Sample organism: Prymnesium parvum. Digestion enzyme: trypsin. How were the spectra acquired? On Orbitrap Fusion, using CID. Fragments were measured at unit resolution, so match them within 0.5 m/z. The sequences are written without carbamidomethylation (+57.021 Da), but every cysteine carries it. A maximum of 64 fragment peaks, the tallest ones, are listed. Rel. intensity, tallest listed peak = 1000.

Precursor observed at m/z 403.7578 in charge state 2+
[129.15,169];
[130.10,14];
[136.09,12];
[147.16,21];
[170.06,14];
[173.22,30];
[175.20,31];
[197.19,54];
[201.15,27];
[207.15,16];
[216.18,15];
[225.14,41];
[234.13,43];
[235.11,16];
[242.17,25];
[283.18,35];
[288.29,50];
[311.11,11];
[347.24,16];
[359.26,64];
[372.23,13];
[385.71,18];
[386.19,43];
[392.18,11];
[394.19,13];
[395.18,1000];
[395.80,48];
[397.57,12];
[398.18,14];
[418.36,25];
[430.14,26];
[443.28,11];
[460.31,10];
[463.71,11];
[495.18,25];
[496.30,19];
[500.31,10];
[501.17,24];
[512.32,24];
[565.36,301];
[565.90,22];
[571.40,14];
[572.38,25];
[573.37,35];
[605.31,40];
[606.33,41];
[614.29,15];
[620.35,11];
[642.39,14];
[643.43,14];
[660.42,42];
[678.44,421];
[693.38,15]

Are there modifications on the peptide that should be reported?
No, nothing to report.

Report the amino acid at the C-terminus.
Lysine [K].

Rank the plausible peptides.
{"KLFALSK": "99%"}

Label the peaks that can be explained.
129.15 -> y1-H2O, 147.16 -> y1, 225.14 -> b2-NH3, 234.13 -> y2, 242.17 -> b2, 283.18 -> y5++, 395.18 -> parent-H2O++, 418.36 -> y4, 565.36 -> y5, 573.37 -> b5, 678.44 -> y6

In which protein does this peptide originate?
40S ribosomal protein S6 (AB1Y20_010605, A0AB34IP16), residues 145 to 151.

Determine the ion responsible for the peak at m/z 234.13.
The signal at m/z 234.13 corresponds to y2, namely the last 2 residues (SK), charge 1+.

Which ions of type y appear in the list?
y1, y2, y4, y5 and y6.